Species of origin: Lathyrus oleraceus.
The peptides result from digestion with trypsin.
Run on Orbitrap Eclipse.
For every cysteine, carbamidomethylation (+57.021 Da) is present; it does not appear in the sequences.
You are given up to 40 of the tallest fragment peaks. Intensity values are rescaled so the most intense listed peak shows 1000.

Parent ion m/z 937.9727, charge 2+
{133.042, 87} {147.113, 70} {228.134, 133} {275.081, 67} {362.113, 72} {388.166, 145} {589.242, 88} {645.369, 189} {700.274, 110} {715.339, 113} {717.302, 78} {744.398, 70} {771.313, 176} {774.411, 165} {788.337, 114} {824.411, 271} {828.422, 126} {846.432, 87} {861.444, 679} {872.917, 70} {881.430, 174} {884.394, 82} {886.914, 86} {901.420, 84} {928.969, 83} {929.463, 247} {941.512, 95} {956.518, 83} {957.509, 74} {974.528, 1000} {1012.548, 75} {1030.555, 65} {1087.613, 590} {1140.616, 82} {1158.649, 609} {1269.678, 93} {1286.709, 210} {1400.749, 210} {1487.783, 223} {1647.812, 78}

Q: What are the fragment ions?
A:
| m/z | ion |
|---|---|
| 147.113 | y1 |
| 645.369 | y5 |
| 774.411 | y6 |
| 861.444 | y7 |
| 974.528 | y8 |
| 1087.613 | y9 |
| 1158.649 | y10 |
| 1286.709 | y11 |
| 1400.749 | y12 |
| 1487.783 | y13 |
| 744.398 | y13(2+) |
| 1647.812 | y14 |
| 824.411 | y14(2+) |
| 881.430 | y15(2+) |
| 228.134 | b2 |
| 388.166 | b3 |
| 589.242 | b5 |
| 717.302 | b6 |
| 788.337 | b7 |
| 901.420 | b8 |
| 956.518 | y8-18 |
| 957.509 | y8-17 |
| 1269.678 | y11-17 |
| 872.917 | y15-17(2+) |
| 700.274 | b6-17 |
| 771.313 | b7-17 |
| 884.394 | b8-17 |
| 928.969 | prec-18(2+) |
| 929.463 | prec-17(2+) |
| 275.081 | int(NC) |
| 362.113 | int(NCS) |
| 133.042 | immonium C(cam) |

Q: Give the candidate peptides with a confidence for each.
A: LNCSNQAILSENRLDK
Estimated probability: 0.99
Close rivals: n/a

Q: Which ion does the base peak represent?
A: It is y8 at m/z 974.528: the last 8 residues (LSENRLDK), charge 1+.

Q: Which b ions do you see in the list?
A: b2, b3, b5, b6, b7 and b8.

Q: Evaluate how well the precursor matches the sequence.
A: The computed m/z is 937.9731; the error is therefore -0.4 ppm.